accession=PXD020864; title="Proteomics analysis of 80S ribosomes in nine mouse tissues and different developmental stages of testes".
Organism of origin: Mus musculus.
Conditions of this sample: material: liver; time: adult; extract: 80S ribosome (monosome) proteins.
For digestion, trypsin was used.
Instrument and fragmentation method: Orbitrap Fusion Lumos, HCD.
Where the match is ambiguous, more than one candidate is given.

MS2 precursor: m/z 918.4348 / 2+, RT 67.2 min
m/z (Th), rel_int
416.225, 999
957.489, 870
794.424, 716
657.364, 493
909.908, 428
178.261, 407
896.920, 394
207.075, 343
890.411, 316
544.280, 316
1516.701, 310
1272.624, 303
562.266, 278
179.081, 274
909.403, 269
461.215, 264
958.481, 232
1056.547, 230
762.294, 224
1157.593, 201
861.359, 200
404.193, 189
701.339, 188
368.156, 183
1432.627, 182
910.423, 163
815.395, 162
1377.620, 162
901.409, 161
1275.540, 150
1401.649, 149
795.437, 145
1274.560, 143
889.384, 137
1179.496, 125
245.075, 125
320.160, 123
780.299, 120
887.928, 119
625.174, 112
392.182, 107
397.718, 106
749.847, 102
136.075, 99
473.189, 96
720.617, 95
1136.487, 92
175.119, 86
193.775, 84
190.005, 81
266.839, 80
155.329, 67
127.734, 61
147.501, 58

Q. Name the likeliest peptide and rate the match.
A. [+43.0058]-YLDEDTVYHLQPSGR
Chance of being right: 85%
Could also be: none

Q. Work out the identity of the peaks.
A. y4 = 416.225 | y8 = 957.489 | y7 = 794.424 | y6 = 657.364 | prec-NH3++ = 909.908 | b1 = 207.075 | y5 = 544.280 | y13 = 1516.701 | y11 = 1272.624 | a1 = 179.081 | y9 = 1056.547 | b6-H2O = 762.294 | y10 = 1157.593 | b7-H2O = 861.359 | y12++ = 701.339 | y14++ = 815.395 | y12 = 1401.649 | b10-H2O = 1274.560 | b9 = 1179.496 | internal-DE = 245.075 | b2 = 320.160 | b6 = 780.299 | y7++ = 397.718 | y13-H2O++ = 749.847 | immonium Y = 136.075 | internal-LDED = 473.189 | y1 = 175.119

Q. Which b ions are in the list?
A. b1, b2, b6 and b9.

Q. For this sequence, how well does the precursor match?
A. The mass error is +3.5 ppm, as the calculated m/z is 918.4316.

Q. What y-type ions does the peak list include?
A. y1, y4, y5, y6, y7, y8, y9, y10, y11, y12, y13 and y14.

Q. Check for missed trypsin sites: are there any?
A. There are none.